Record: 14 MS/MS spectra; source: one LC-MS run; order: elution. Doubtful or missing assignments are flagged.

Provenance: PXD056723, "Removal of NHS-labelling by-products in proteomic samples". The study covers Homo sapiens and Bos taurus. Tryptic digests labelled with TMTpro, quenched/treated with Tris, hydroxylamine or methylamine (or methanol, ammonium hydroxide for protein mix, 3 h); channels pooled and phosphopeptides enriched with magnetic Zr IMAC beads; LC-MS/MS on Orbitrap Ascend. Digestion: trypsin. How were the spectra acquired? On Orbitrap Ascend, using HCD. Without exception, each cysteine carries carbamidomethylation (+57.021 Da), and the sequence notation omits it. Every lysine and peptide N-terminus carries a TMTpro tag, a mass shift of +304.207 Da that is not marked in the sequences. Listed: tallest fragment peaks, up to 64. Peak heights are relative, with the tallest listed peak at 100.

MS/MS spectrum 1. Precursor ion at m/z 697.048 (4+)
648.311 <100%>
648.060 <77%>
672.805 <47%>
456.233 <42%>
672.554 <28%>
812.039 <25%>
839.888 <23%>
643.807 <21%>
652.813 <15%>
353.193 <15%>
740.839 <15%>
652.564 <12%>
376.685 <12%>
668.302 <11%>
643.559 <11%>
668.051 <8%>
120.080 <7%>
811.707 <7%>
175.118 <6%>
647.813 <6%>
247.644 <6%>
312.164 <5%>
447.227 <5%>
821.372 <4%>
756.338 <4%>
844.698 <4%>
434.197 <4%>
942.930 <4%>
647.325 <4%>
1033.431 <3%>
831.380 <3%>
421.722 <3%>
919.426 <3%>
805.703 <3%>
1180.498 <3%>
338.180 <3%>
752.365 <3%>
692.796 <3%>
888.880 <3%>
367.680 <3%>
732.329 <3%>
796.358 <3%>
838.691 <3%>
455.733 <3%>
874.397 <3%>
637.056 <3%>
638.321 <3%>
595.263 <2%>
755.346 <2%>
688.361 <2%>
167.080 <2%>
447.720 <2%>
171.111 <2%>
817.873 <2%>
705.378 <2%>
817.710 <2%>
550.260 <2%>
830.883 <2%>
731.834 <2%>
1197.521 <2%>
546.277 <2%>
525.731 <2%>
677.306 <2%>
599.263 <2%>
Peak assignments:
- y1, 175.12
- y2, 338.18
- y3++, 247.64
- y4++, 312.16
- y5, 752.37
- y5++, 376.69
- y6++, 434.20
- y14++, 888.88
- b3, 705.38
- b3++, 353.19
- b4++, 421.72
- y5-H2O++, 367.68
- y8-H3PO4++, 525.73
- y9-H3PO4, 1197.52
- y9-H3PO4++, 599.26
- y12-H3PO4++, 740.84
- y14-H3PO4++, 839.89
- b3-NH3, 688.36
- b5-H3PO4++, 456.23
- b7-H2O++, 595.26
- b9-H3PO4++, 647.33
- prec-H3PO4++++, 672.55
- prec-NH3++++, 692.80
- immonium F, 120.08
- prec-H3PO4++++ isotope, 672.81
Candidates:
1. ERDHS[Phospho]PTPSVFNS[Phospho]DEERYR	0.99

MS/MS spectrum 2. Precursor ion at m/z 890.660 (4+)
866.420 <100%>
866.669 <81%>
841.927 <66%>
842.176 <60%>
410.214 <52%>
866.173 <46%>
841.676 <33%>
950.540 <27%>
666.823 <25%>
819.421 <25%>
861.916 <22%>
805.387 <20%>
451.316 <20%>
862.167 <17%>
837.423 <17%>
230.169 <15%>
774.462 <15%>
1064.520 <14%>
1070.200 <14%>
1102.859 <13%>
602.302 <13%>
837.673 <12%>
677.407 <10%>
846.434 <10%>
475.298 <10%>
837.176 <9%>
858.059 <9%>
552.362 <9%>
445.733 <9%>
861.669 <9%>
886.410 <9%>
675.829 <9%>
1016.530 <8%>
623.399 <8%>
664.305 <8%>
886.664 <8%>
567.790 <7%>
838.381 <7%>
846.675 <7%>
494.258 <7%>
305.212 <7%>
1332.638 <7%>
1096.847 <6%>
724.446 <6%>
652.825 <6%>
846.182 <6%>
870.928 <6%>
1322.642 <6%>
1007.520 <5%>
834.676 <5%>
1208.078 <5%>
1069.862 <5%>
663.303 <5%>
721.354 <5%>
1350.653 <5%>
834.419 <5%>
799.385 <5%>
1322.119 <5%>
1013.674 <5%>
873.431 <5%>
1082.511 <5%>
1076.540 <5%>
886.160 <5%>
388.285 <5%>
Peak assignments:
- y1, 451.32
- y2, 552.36
- y3, 623.40
- y4, 724.45
- y6, 950.54
- b5, 819.42
- b5++, 410.21
- b6++, 445.73
- b7++, 494.26
- b8++, 567.79
- y17-H3PO4++, 1016.53
- y22-H3PO4++, 1322.12
- b6-NH3, 873.43
- b9-H3PO4++, 602.30
- b10-H3PO4, 1332.64
- b10-H3PO4++, 666.82
- prec-H3PO4++++, 866.17
- prec-H2O++++, 886.16
- prec-NH3++++, 886.41
- intact tag, 305.21
- prec-H3PO4++++ isotope, 866.42
- prec-H3PO4++++ 2nd isotope, 866.67
- prec-NH3++++ isotope, 886.66
Candidates:
1. RGEGDAPFS[Phospho]EPGTTSTQRPSS[Phospho]PETATK	0.35
2. RGEGDAPFS[Phospho]EPGTTS[Phospho]TQRPSSPETATK	0.15
3. RGEGDAPFS[Phospho]EPGTTSTQRPS[Phospho]SPETATK	0.10
4. RGEGDAPFS[Phospho]EPGTT[Phospho]STQRPSSPETATK	0.05
The doubt is over which residue is modified.

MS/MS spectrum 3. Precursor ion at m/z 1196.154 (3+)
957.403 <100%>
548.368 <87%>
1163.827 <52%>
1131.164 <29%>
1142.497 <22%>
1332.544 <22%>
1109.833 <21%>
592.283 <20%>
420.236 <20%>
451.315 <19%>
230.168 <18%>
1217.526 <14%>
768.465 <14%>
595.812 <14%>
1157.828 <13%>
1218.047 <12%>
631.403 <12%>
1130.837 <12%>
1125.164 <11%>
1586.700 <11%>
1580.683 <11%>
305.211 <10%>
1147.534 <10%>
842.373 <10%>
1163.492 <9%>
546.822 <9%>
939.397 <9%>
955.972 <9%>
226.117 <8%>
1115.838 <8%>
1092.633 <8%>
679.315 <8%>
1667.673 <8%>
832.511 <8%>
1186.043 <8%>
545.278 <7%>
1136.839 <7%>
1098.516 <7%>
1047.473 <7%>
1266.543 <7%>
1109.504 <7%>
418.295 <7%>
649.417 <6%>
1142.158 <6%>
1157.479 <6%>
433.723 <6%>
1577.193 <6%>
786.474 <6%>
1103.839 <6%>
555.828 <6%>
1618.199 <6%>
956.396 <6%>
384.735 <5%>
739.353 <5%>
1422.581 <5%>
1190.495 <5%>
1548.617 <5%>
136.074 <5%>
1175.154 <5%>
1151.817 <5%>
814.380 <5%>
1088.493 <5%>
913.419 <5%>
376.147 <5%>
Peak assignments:
- y1, 451.32
- y2, 548.37
- y4++, 433.72
- y7++, 595.81
- y12++, 913.42
- b1, 420.24
- b3, 592.28
- b4, 679.32
- b5, 842.37
- b6, 957.40
- b8, 1217.53
- b9, 1332.54
- y3-H3PO4, 631.40
- y4-H3PO4, 768.47
- y4-H3PO4++, 384.74
- y7-H3PO4, 1092.63
- y7-H3PO4++, 546.82
- y18-H3PO4++, 1266.54
- b6-H2O, 939.40
- b11-H3PO4, 1548.62
- a5, 814.38
- prec-H3PO4+++, 1163.49
- int. PQ, 226.12
- int. YDP, 376.15
- immonium Y, 136.07
- intact tag, 305.21
Candidates:
1. DGDSYDPYDFS[Phospho]DTEEEM[Oxidation]PQVHT[Phospho]PK	0.85
2. DGDSYDPYDFSDT[Phospho]EEEM[Oxidation]PQVHT[Phospho]PK	0.10
The doubt is over which residue is modified.
Protein match: DNA replication licensing factor MCM3 (MCM3, P25205); Protein's organism: Homo sapiens

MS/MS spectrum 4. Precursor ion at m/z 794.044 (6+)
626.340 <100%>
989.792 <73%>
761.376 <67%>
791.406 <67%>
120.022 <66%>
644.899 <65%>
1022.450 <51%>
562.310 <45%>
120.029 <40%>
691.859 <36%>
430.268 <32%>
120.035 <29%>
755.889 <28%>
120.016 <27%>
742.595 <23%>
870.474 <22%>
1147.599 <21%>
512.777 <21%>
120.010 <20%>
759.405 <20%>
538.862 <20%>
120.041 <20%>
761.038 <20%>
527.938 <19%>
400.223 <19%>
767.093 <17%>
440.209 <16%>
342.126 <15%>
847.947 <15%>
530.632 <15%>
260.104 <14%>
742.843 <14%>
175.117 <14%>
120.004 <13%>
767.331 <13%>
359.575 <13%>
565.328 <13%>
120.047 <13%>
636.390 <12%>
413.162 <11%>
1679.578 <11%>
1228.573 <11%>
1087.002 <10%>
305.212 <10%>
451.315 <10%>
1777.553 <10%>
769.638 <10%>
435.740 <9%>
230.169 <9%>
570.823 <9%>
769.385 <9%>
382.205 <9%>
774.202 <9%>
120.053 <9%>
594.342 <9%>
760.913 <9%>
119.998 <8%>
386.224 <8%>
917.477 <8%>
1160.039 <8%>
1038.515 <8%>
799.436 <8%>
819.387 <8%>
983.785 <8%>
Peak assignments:
- y1, 175.12
- y6++, 538.86
- y6+++, 359.58
- y8++, 644.90
- y8+++, 430.27
- y11+++, 530.63
- y13++, 917.48
- y16++, 1087.00
- y24+++, 1022.45
- b2, 565.33
- b4, 799.44
- b4++, 400.22
- b5, 870.47
- b5++, 435.74
- b7++, 512.78
- b8++, 562.31
- b9++, 626.34
- b10++, 691.86
- b11++, 755.89
- b12++, 791.41
- b13++, 847.95
- y8-NH3++, 636.39
- y18-H3PO4++, 1160.04
- y19-H3PO4++, 1228.57
- int. QM, 260.10
- int. PED, 342.13
- int. PGVQ, 382.21
- int. PEDA, 413.16
- intact tag, 305.21
Candidates:
1. M[Oxidation]LPHAPGVQMQAIPEDAVHEDS[Phospho]GDEDGEDPDKRISIR	0.99

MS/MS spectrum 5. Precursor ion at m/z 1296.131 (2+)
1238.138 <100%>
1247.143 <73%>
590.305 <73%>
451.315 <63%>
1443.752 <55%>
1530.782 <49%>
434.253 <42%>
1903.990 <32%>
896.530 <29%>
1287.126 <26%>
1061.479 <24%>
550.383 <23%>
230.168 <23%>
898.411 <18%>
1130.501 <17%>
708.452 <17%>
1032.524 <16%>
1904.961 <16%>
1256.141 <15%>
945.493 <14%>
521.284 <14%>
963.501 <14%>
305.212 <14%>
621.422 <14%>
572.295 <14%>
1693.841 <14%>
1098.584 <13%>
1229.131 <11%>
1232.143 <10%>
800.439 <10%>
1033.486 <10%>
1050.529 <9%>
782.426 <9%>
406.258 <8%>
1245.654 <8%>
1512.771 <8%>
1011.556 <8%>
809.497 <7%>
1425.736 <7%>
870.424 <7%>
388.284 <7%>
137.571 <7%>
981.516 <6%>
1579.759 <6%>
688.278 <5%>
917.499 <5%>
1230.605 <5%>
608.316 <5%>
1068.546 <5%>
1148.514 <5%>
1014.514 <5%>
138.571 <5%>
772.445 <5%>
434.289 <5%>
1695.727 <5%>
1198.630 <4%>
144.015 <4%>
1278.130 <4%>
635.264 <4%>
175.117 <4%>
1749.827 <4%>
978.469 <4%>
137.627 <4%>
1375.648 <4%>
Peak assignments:
- y1, 451.32
- y2, 550.38
- y3, 621.42
- y4, 708.45
- y5, 809.50
- y6, 896.53
- y7, 1011.56
- y8, 1098.58
- y9, 1245.65
- y11, 1443.75
- y12, 1530.78
- y13, 1693.84
- y15, 1903.99
- b1, 434.25
- b2, 521.28
- b3, 688.28
- b5, 898.41
- b6, 1061.48
- b7, 1148.51
- b12, 1695.73
- y1-NH3, 434.29
- y11-H2O, 1425.74
- y12-H2O, 1512.77
- b3-H3PO4, 590.31
- b5-H3PO4, 800.44
- b6-H3PO4, 963.50
- b7-H3PO4, 1050.53
- b7-H2O, 1130.50
- a1, 406.26
- a5, 870.42
- a6, 1033.49
- prec-H3PO4++, 1247.14
- prec-H2O++, 1287.13
- int. PTFSDS, 635.26
- intact tag, 305.21
Candidates:
1. ESS[Phospho]PLYSPTFSDSTSAVK	0.99
Protein match: Microtubule-associated protein 1B (MAP1B, P46821); Protein's organism: Homo sapiens

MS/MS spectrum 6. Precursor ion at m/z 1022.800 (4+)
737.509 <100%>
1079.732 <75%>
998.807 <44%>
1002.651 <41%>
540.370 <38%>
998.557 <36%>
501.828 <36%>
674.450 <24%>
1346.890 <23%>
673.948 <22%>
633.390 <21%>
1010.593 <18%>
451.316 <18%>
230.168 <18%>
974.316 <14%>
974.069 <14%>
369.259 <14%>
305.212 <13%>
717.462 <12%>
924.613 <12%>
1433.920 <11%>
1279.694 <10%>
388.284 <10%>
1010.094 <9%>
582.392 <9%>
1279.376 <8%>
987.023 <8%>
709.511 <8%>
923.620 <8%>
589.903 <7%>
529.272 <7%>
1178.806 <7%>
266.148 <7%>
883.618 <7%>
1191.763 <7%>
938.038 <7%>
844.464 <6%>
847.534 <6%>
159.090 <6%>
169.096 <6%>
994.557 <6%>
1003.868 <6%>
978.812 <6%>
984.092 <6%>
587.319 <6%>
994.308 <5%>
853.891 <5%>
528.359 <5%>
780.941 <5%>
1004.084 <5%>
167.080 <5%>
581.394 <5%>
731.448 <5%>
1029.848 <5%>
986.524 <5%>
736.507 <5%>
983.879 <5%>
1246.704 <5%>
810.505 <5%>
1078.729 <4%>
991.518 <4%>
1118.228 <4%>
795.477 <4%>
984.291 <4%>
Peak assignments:
- y1, 451.32
- y2, 883.62
- y4, 1079.73
- y4++, 540.37
- y5, 1178.81
- y5++, 589.90
- y7, 1346.89
- y7++, 673.95
- y8, 1433.92
- y8++, 717.46
- y9++, 810.51
- y13++, 1010.09
- b1, 737.51
- b1++, 369.26
- b4, 1002.65
- b4++, 501.83
- b10++, 844.46
- y5-NH3++, 581.39
- b7-H3PO4++, 633.39
- b9-H3PO4++, 731.45
- b10-H3PO4++, 795.48
- b13-H3PO4++, 986.52
- a1, 709.51
- int. PA, 169.10
- int. PPA, 266.15
- immonium W, 159.09
- intact tag, 305.21
- y7++ isotope, 674.45
- b13-H3PO4++ isotope, 987.02
- y13++ isotope, 1010.59
Candidates:
1. KPPAPPS[Phospho]PVQSQS[Phospho]PSTNWSPAVPVKK	0.85
2. KPPAPPS[Phospho]PVQS[Phospho]QSPSTNWSPAVPVKK	0.10
The doubt is over which residue is modified.

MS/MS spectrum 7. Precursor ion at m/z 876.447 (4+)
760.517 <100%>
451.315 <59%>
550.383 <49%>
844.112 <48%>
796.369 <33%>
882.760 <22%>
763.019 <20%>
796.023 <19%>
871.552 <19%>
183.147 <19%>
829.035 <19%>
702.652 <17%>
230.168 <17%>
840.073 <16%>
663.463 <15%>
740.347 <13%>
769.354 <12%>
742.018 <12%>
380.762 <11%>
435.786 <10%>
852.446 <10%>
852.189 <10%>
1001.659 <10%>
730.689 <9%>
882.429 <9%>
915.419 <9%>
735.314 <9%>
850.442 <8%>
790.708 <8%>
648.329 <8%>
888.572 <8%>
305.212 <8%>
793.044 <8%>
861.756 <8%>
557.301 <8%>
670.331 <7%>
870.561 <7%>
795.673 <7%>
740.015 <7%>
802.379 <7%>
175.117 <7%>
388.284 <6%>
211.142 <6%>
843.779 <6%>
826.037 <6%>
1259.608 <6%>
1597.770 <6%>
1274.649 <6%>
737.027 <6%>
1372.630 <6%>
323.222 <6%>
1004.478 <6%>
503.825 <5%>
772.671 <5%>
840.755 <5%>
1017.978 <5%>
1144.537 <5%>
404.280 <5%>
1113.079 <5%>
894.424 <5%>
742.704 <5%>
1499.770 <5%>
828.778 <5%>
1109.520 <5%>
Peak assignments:
- y1, 451.32
- y2, 550.38
- y3, 663.46
- y4, 760.52
- y4++, 380.76
- y5, 888.57
- y6, 1001.66
- y18+++, 793.04
- b15+++, 772.67
- y5-NH3, 871.55
- b15-H3PO4++, 1109.52
- intact tag, 305.21
Candidates:
1. NKSTSS[Phospho]AM[Oxidation]SGS[Phospho]HQDLSVIQPIVK	0.10
2. NKSTSS[Phospho]AM[Oxidation]S[Phospho]GSHQDLSVIQPIVK	0.05
3. NKSTS[Phospho]S[Phospho]AM[Oxidation]SGSHQDLSVIQPIVK	0.05
4. NKSTSSAM[Oxidation]S[Phospho]GS[Phospho]HQDLSVIQPIVK	0.05
The doubt is over which residue is modified.

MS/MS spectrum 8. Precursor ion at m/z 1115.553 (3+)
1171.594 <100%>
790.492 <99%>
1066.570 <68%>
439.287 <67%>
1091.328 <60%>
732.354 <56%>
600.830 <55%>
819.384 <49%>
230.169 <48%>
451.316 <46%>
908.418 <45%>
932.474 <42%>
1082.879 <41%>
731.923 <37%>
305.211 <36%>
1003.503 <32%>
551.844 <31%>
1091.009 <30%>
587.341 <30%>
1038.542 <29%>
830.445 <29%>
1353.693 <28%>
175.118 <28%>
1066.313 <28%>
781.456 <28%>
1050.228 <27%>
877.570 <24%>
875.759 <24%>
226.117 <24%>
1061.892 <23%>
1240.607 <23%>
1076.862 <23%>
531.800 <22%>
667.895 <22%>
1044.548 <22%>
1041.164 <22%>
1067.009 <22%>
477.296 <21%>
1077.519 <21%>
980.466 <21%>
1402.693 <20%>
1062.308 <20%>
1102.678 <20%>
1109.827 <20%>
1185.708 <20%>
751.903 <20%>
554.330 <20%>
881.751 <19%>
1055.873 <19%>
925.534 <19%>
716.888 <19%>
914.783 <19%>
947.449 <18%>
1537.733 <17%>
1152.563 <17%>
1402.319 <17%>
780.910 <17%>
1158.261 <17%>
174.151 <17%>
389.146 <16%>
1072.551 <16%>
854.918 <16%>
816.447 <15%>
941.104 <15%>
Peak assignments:
- y1, 175.12
- y7, 732.35
- y8, 819.38
- y9, 932.47
- y10, 1003.50
- y12, 1171.59
- b7++, 716.89
- b8++, 780.91
- b9++, 830.45
- y13-H3PO4, 1240.61
- y14-H3PO4, 1353.69
- b5-H3PO4++, 554.33
- b7-H3PO4++, 667.90
- b8-H3PO4++, 731.92
- b9-H3PO4++, 781.46
- b13-H3PO4++, 1038.54
- prec-H3PO4+++, 1082.88
- intact tag, 305.21
Candidates:
1. KSS[Phospho]VDLNQVSM[Oxidation]LS[Phospho]PAALSPASSSQR	0.60
2. KS[Phospho]SVDLNQVSM[Oxidation]LS[Phospho]PAALSPASSSQR	0.40
The doubt is over which residue is modified.

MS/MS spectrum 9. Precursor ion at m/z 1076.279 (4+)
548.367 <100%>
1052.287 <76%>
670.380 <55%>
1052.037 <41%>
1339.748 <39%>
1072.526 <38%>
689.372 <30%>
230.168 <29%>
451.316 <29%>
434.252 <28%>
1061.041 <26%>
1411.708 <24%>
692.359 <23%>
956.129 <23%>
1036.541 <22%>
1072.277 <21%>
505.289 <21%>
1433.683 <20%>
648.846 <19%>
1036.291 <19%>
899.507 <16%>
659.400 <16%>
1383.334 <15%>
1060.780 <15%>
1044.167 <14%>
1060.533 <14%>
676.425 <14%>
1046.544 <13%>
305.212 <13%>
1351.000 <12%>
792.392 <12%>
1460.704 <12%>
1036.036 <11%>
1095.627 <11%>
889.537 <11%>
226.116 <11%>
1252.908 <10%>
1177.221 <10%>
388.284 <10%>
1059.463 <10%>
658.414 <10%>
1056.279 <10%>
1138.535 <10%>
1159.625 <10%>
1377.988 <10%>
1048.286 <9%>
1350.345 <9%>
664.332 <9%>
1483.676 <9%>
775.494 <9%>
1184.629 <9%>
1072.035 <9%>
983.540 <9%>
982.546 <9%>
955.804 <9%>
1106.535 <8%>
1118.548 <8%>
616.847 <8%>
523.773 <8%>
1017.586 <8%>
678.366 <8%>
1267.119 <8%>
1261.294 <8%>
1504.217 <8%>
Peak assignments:
- y1, 451.32
- y2, 548.37
- y3, 676.43
- y4, 775.49
- y5, 889.54
- y6, 1017.59
- y9, 1339.75
- y9++, 670.38
- b1, 434.25
- b2, 505.29
- b4, 689.37
- b6, 899.51
- b7, 1046.54
- b8, 1159.63
- b9++, 648.85
- b10++, 692.36
- b27+++, 1138.54
- y3-H2O, 658.41
- y3-NH3, 659.40
- b7-CH4SO, 982.55
- b8-CH4SO, 1095.63
- b17-H3PO4++, 1106.54
- int. PQ, 226.12
- int. PPQQNV, 664.33
- intact tag, 305.21
Candidates:
1. EAPSPLM[Oxidation]IHSPQMS[Phospho]QFQSLTHQSPPQQNVQPK	0.40
2. EAPSPLM[Oxidation]IHS[Phospho]PQMSQFQSLTHQSPPQQNVQPK	0.25
3. EAPSPLM[Oxidation]IHSPQMSQFQSLTHQS[Phospho]PPQQNVQPK	0.15
4. EAPSPLM[Oxidation]IHSPQMSQFQS[Phospho]LTHQSPPQQNVQPK	0.10
The doubt is over which residue is modified.
Protein match: Bromodomain-containing protein 4 (BRD4, O60885); Protein's organism: Homo sapiens

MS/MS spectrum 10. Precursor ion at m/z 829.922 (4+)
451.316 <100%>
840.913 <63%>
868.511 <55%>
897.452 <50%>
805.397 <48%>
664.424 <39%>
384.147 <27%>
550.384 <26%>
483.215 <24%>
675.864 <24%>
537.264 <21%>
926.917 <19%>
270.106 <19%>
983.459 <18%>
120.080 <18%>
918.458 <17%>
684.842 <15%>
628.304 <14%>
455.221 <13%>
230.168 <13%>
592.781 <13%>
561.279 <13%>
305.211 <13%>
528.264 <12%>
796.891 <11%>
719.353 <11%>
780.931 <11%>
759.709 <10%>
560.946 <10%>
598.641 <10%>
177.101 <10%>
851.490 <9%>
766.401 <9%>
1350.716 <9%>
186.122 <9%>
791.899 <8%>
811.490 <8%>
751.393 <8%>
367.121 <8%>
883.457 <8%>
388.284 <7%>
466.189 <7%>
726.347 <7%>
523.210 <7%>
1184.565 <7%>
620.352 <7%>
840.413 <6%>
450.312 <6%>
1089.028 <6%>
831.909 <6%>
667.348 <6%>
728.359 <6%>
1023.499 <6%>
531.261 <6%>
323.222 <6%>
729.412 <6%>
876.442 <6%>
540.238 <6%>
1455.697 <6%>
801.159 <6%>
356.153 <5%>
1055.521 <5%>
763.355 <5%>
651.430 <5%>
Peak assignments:
- y10++, 729.41
- b4, 766.40
- b6, 1023.50
- b9, 1350.72
- intact tag, 305.21
Candidates:
1. NM[Oxidation]TVEQLLTGS[Phospho]PTSPTVEPEKPTR	0.30
2. NM[Oxidation]TVEQLLTGSPTS[Phospho]PTVEPEKPTR	0.25
The doubt is over which residue is modified.

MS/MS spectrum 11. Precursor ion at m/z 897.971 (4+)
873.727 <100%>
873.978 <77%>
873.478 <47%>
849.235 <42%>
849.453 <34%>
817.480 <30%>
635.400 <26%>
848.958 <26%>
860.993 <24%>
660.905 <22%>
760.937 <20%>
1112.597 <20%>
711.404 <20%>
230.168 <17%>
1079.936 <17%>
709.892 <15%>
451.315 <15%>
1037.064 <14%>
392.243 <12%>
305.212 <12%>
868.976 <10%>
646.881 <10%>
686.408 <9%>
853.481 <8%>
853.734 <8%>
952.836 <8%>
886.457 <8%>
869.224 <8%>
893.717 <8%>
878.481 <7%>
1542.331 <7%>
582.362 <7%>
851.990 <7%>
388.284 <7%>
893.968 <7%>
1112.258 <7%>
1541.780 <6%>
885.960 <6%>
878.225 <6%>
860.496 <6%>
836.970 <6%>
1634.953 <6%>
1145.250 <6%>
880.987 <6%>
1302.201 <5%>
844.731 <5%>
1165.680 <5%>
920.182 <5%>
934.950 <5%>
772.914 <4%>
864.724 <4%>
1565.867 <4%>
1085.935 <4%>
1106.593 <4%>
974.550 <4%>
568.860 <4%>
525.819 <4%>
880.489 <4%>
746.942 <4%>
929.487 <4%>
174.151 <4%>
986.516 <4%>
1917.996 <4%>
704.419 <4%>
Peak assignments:
- y1, 451.32
- y3, 635.40
- y7++, 709.89
- y11++, 934.95
- b1, 392.24
- b4++, 525.82
- b5++, 582.36
- b6++, 646.88
- b7++, 711.40
- b8++, 760.94
- b9++, 817.48
- b10++, 860.99
- y4-H3PO4, 704.42
- y5-H3PO4++, 568.86
- y7-H3PO4++, 660.91
- y9-H3PO4++, 772.91
- y11-H3PO4++, 885.96
- y19-H2O++, 1541.78
- b10-H2O++, 851.99
- b14-H3PO4++, 1037.06
- prec-H3PO4++++, 873.48
- prec-NH3++++, 893.72
- intact tag, 305.21
- prec-H3PO4++++ isotope, 873.73
- prec-H3PO4++++ 2nd isotope, 873.98
- y11-H3PO4++ isotope, 886.46
- prec-NH3++++ isotope, 893.97
Candidates:
1. SPEKIEEVLSPEGS[Phospho]PSKS[Phospho]PSK	0.95

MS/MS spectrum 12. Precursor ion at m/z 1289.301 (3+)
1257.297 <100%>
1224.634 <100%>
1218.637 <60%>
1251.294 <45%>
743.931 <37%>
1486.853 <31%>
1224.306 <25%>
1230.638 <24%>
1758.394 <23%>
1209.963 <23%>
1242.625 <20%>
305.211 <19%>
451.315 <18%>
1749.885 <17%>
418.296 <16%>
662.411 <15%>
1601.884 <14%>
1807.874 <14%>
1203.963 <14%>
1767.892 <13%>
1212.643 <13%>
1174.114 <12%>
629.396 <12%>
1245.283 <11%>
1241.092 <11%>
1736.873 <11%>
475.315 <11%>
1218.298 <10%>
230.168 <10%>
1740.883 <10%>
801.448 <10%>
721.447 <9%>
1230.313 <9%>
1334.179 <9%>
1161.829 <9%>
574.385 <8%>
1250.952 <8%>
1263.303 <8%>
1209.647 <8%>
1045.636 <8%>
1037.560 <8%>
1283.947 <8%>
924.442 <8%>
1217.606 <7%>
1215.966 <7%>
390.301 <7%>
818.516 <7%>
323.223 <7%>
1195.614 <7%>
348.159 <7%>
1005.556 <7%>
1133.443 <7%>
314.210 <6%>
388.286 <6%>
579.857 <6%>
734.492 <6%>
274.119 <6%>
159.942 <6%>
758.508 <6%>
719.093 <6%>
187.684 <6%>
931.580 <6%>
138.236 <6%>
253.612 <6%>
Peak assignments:
- y1, 451.32
- y3, 662.41
- y4, 818.52
- y5, 931.58
- y6, 1045.64
- y7++, 579.86
- y8++, 629.40
- y11, 1486.85
- y11++, 743.93
- b1, 418.30
- b2, 475.32
- b3, 574.39
- b4, 721.45
- b10, 1224.63
- b7-H2O, 1005.56
- a1, 390.30
- intact tag, 305.21
Candidates:
1. IGVFNTSGGSHS[Phospho]GQNS[Phospho]GTLNGGDVINLRPNK	0.20
2. IGVFNTS[Phospho]GGS[Phospho]HSGQNSGTLNGGDVINLRPNK	0.10
3. IGVFNTSGGSHS[Phospho]GQNSGT[Phospho]LNGGDVINLRPNK	0.10
4. IGVFNTS[Phospho]GGSHS[Phospho]GQNSGTLNGGDVINLRPNK	0.10
The doubt is over which residue is modified.

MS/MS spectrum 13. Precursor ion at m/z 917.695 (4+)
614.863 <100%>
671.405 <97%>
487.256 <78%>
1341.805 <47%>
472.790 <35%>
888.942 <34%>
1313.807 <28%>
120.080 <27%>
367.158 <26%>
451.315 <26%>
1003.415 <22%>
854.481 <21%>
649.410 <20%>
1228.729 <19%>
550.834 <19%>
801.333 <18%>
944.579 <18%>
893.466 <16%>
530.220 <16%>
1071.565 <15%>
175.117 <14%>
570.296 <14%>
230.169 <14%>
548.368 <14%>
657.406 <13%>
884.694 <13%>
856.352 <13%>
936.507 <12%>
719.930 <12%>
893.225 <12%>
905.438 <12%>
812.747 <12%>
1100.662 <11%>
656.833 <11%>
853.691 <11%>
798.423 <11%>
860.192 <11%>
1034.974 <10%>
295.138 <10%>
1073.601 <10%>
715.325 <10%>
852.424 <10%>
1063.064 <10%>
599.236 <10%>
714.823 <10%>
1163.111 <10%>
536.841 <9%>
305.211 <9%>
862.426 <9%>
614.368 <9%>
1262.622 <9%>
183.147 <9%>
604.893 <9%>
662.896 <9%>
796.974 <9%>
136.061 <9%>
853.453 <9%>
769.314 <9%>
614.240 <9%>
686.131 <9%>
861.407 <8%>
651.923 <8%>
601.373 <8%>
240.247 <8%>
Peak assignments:
- y1, 175.12
- y5, 487.26
- y7, 769.31
- y8, 856.35
- y9, 1003.42
- y14++, 714.82
- b6, 944.58
- b6++, 472.79
- b8, 1100.66
- b8++, 550.83
- b9, 1228.73
- b9++, 614.86
- b10, 1341.81
- b10++, 671.41
- b11++, 719.93
- b13++, 796.97
- b14++, 854.48
- y6-H3PO4, 570.30
- y9-H3PO4, 905.44
- b10-NH3++, 662.90
- b18-H3PO4++, 1071.57
- a10, 1313.81
- int. PPGD, 367.16
- int. PPGDY, 530.22
- immonium F, 120.08
- intact tag, 305.21
- y14++ isotope, 715.33
Candidates:
1. RVVLGDGVQLPPGDYSTT[Phospho]PGGTLFSTT[Phospho]PGGTR	0.50
2. RVVLGDGVQLPPGDYS[Phospho]TTPGGTLFSTT[Phospho]PGGTR	0.20
3. RVVLGDGVQLPPGDYST[Phospho]TPGGTLFSTT[Phospho]PGGTR	0.10
The doubt is over which residue is modified.
Protein match: Eukaryotic translation initiation factor 4E-binding protein 1 (EIF4EBP1, Q13541); Protein's organism: Homo sapiens

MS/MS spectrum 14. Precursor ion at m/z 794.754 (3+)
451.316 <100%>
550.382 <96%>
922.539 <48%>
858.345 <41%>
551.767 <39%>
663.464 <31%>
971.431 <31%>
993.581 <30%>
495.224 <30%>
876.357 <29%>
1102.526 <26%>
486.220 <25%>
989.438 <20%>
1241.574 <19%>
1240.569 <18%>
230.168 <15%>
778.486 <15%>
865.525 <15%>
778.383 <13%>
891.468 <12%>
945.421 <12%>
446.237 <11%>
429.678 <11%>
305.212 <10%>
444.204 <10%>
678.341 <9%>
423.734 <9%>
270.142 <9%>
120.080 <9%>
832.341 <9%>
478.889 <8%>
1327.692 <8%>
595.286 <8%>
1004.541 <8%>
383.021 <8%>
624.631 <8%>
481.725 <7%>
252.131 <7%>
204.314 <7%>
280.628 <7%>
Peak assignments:
- y1, 451.32
- y2, 550.38
- y3, 663.46
- y4, 778.49
- y5, 865.53
- y6, 922.54
- y7, 993.58
- b5, 876.36
- b6, 989.44
- b7, 1102.53
- b5-H3PO4, 778.38
- b5-H2O, 858.35
- b6-H3PO4, 891.47
- b6-H2O, 971.43
- b7-H3PO4, 1004.54
- intact tag, 305.21
Candidates:
1. SSS[Phospho]ETILSSLAGSDIVK	0.40
2. SS[Phospho]SETILSSLAGSDIVK	0.35
3. S[Phospho]SSETILSSLAGSDIVK	0.20
The doubt is over which residue is modified.
Protein match: Cerebellar degeneration-related protein 2 (CDR2, Q01850); Protein's organism: Homo sapiens